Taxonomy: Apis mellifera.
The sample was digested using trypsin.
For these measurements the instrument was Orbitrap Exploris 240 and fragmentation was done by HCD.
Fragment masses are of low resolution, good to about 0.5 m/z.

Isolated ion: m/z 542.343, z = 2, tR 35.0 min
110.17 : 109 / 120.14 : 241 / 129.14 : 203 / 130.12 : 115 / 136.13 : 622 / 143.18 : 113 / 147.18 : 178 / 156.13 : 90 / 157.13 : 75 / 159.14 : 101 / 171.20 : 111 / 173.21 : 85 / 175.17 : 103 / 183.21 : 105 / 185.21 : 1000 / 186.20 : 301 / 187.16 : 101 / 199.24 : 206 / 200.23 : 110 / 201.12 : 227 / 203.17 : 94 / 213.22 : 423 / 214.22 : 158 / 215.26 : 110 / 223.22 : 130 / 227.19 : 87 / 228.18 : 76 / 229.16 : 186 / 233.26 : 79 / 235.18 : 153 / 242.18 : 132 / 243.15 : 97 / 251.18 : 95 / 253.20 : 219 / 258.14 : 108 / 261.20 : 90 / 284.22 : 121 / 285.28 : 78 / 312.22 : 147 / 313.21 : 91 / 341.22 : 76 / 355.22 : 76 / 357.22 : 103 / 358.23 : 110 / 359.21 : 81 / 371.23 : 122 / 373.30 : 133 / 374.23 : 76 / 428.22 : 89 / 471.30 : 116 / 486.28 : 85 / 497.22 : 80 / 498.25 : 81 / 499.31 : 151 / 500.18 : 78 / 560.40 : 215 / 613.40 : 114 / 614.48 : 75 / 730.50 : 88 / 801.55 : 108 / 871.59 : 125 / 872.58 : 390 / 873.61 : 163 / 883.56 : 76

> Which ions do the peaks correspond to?
y1 +K: 147.18
y3 +IL: 373.30
y8: 871.59
b2 +IV: 213.22
b3 +A: 284.22
b4 +A: 355.22
y1-H2O: 129.14
y5-NH3: 613.40
a2: 185.21

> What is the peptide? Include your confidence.
IVAAVQEILK
Posterior probability: 0.99
Competing matches: -

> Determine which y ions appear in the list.
y1, y3 and y8.

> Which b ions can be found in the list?
b2, b3 and b4.

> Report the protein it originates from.
transketolase (550804, A0A7M7R943), residues 617 to 626.

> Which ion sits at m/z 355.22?
Peak at m/z 355.22, assigned b4: the first 4 residues (IVAA), charge 1+.